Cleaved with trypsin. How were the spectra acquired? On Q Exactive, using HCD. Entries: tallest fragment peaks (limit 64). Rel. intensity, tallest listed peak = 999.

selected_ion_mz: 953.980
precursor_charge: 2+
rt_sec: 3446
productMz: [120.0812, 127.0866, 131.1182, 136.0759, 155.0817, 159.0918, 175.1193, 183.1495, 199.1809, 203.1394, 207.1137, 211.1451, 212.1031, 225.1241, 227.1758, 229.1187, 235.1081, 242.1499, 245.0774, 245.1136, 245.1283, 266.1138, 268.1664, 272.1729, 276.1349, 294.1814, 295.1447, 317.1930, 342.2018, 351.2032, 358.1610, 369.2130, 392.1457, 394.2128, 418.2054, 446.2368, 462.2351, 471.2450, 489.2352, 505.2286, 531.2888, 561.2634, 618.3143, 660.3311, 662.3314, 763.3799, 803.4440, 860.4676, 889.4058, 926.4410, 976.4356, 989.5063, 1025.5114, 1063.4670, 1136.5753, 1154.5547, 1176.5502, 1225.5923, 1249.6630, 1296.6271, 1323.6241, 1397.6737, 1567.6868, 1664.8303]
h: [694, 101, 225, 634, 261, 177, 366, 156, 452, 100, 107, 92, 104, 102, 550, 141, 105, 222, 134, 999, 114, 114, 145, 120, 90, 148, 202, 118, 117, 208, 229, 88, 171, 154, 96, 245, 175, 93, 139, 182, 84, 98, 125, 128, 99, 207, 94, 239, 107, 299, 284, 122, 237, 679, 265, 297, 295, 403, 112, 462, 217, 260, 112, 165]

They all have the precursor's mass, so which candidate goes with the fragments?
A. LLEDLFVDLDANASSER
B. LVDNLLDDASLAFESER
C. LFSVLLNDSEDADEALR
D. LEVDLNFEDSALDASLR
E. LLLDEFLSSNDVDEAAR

(E)
A count of matched b and y ions gives 5 for A, 1 for B, 1 for C, 3 for D and 12 for E.

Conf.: 0.99
Identified fragments: imm. F at 120.08; y1+ at 175.12; a2+ at 199.18; b2+ at 227.18; y3+ at 317.19; internal LLD at 342.20; internal LDE at 358.16; internal DEF at 392.15; y4+ at 446.24; internal LLDE at 471.25; internal LDEF at 505.23; y5+ at 561.26; y6+ at 660.33; y8+ at 889.41; y9+ at 976.44; y10+ at 1063.47; y11+ at 1176.55; y12+ at 1323.62; y14+ at 1567.69
Probably mixed in: VAGDEWLFEGPGTYLPR, 2+, precursor 953.97. Ions: y2+ at 272.17; y7+ at 803.44; y8+ at 860.47; y9+ at 989.51; y10+ at 1136.58; y11+ at 1249.66